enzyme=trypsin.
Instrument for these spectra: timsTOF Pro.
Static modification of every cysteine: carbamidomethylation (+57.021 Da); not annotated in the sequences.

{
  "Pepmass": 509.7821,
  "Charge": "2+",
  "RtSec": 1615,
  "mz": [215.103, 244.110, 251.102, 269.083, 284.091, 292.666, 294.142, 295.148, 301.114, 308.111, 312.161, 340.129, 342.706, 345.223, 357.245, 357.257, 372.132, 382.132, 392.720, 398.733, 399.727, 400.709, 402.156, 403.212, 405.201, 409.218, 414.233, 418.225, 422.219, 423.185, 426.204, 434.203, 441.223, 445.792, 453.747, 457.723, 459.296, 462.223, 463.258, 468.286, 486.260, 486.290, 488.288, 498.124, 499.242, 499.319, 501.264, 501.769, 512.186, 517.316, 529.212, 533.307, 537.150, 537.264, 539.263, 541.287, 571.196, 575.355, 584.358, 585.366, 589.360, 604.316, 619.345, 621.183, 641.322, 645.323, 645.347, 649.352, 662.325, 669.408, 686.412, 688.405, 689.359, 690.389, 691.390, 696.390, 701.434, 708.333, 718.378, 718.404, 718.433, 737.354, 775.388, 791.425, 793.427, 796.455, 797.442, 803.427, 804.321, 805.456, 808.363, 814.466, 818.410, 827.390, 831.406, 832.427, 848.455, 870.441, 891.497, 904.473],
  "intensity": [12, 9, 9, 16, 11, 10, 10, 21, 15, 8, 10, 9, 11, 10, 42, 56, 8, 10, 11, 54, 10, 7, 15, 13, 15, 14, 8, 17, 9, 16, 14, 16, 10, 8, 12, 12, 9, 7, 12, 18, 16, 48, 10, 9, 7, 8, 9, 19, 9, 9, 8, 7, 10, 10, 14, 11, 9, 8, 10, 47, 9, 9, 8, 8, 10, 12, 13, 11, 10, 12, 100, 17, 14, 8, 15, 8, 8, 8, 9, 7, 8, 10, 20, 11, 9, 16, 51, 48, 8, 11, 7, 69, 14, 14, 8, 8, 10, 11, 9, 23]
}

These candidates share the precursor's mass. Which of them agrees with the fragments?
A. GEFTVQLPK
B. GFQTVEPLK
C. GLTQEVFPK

GFQTVEPLK, option B.

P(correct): 99%
Fragment annotation: 686.412 y6, 814.466 y7, 398.733 y7-H2O^2+, 797.442 y7-NH3, 486.290 y4, 585.366 y5, 357.245 y3, 468.286 y4-H2O, 434.203 b4, 796.455 y7-H2O, 662.325 b6, 501.264 precursor-NH3^2+